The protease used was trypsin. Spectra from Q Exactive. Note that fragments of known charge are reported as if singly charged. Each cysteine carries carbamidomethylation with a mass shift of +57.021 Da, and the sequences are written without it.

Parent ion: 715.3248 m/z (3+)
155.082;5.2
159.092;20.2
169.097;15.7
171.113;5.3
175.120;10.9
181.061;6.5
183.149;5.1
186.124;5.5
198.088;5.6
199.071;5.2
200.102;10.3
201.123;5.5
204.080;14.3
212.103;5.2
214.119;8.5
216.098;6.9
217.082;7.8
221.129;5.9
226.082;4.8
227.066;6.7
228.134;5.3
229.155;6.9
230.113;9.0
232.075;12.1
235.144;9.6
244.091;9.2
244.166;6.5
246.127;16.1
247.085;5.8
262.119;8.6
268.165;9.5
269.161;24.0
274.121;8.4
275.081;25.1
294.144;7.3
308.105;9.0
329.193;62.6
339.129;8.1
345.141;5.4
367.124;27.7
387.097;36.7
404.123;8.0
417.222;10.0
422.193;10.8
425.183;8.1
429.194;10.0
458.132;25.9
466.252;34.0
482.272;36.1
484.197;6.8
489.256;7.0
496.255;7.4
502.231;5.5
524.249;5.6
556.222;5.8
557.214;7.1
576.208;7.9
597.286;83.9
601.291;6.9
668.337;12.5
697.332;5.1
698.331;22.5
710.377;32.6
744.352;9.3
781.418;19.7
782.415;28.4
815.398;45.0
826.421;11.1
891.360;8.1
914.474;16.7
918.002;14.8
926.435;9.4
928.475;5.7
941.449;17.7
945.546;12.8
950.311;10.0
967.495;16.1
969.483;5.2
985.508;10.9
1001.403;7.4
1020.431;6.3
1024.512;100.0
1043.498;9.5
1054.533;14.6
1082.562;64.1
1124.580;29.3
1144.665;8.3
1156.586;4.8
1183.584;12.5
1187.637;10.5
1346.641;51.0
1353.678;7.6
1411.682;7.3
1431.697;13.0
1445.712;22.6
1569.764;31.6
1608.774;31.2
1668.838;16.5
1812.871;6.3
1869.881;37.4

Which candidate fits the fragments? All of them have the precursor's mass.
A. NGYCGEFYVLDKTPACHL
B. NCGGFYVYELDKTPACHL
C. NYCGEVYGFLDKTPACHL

It is B, NCGGFYVYELDKTPACHL. Matched b and y ions stand at 7 for A, 14 for B and 7 for C.

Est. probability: 0.99
Identified fragments:
247.085: a2
262.119: int. GGF
269.161: y2
275.081: b2
425.183: int. GGFY
429.194: y3
597.286: y5
698.331: y6
826.421: y7
926.435: y16-H2O^2
941.449: y8
1054.533: y9
1183.584: y10
1346.641: y11
1445.712: y12
1608.774: y13
1812.871: y15
1869.881: y16